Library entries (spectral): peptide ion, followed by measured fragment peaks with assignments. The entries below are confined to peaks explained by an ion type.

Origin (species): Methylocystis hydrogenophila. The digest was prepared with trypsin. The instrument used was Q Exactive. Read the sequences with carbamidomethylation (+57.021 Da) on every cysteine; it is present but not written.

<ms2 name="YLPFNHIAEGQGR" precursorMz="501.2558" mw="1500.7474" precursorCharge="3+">
<mz_values>110.072 120.081 136.076 158.093 175.119 217.134 224.115 232.140 245.129 249.160 252.109 277.154 359.171 399.177 409.207 417.220 434.225 491.248 496.230 546.262 556.268 564.781 604.304 604.795 613.307 617.299 730.383 867.444 981.489</mz_values>
<intensity_values>15.5 24.0 100.0 3.7 14.0 10.2 3.9 3.4 8.7 67.7 5.4 10.2 10.6 4.7 15.3 17.4 11.3 14.4 22.2 17.0 4.7 12.5 3.6 7.8 51.8 59.1 25.3 11.2 9.0</intensity_values>
<ion>"H immonium" "F immonium" "Y immonium" "y1-NH3+" "y1+" "int(PF-CO)" "int(NH-CO)" "y2+" "int(PF)" "a2+" "int(NH)" "b2+" "int(PFN)" "int(FNH)" "y11+++" "y4+" "y8++" "y9++" "int(PFNH)" "y5+" "y10-NH3++" "y10++" "y11-H2O++" "y11-NH3++" "y11++" "y6+" "y7+" "y8+" "y9+"</ion>
</ms2>
Certainty: 0.99

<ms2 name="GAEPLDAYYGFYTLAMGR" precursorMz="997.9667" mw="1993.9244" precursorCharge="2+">
<mz_values>175.119 232.140 326.171 355.161 363.181 397.209 434.217 547.300 560.270 648.353 654.304 723.331 811.412 869.418 958.483 1015.504 1178.565 1341.631 1412.668 1527.687 1640.777 1737.823</mz_values>
<intensity_values>17.4 12.5 72.9 5.8 9.3 28.7 14.9 11.9 12.3 12.0 11.5 9.8 23.3 20.9 15.3 88.9 100.0 71.5 45.3 44.5 12.8 18.5</intensity_values>
<ion>"y1+" "y2+" "int(PLD)" "b4+" "y3+" "int(PLDA)" "y4+" "y5+" "int(PLDAY)" "y6+" "b7+" "int(PLDAYY)" "y7+" "y15++" "y8+" "y9+" "y10+" "y11+" "y12+" "y13+" "y14+" "y15+"</ion>
</ms2>
Certainty: 0.99